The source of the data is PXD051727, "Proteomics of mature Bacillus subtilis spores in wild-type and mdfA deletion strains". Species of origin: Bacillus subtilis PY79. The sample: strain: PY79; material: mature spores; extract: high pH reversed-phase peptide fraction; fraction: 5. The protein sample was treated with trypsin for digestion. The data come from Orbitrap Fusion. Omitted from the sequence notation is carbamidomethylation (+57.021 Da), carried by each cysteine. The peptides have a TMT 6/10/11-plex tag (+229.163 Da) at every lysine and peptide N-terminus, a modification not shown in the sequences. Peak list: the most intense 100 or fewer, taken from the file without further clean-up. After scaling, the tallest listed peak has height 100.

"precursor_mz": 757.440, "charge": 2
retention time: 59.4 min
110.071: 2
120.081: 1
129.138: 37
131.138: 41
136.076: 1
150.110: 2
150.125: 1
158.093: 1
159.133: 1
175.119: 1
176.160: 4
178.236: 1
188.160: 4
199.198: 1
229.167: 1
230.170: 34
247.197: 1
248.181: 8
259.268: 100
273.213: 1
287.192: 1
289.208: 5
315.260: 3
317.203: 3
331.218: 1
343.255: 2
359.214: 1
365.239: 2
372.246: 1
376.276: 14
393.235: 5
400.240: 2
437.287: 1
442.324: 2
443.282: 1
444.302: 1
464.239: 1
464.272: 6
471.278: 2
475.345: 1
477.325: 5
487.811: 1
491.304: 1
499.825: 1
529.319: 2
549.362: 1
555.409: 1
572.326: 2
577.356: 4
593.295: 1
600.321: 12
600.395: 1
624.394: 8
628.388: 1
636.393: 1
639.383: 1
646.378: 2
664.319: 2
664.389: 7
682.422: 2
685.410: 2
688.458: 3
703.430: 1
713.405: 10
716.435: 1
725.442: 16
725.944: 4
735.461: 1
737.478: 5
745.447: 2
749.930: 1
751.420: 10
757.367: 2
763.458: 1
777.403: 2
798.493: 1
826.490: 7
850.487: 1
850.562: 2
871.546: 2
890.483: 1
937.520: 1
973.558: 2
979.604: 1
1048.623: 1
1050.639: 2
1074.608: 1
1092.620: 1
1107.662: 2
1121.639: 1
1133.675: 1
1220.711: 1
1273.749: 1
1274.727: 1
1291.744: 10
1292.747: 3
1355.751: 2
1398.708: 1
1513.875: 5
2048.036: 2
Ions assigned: y1 376.276 | y2 477.325 | y3 624.394 | y4 737.478 | y5 850.562 | y6 979.604 | y7 1050.639 | b1 317.203 | b2 464.239 | b4 664.319 | b5 777.403 | b6 890.483 | y8-CH4SO 1133.675 | b2-CH4SO 400.240 | b3-CH4SO 471.278 | b4-CH4SO 600.321 | b5-CH4SO 713.405 | b6-CH4SO 826.490 | b7-CH4SO 973.558 | b8-CH4SO 1074.608 | a1 289.208 | precursor-CH4SO++ 725.442 | precursor 1513.875 | Imm-F 120.081 | tag ion 230.170 | reporter ion 129.138 | reporter ion 131.138 | precursor-CH4SO++ isotope 725.944
Peptide: SM(+15.99)AEIIFTK
Estimated confidence: highly likely, 90%
Modifications: oxidation on M2
Elemental formula: C63[13C]8H118N12[15N]2O19S
Monoisotopic mass: 1512.8627 Da
Matched intensity: 49%
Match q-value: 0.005
Taxon: Bacillus subtilis
Order not fixed by the main ion series: none
Likely co-fragmented peptide: YAISVPYDK [z=2] - b2 464.272 | y2 491.304 | b3 577.356 | b4 664.389 | y4 751.420 | b5 763.458 | y5 850.487 | y6 937.520 | y8 1121.639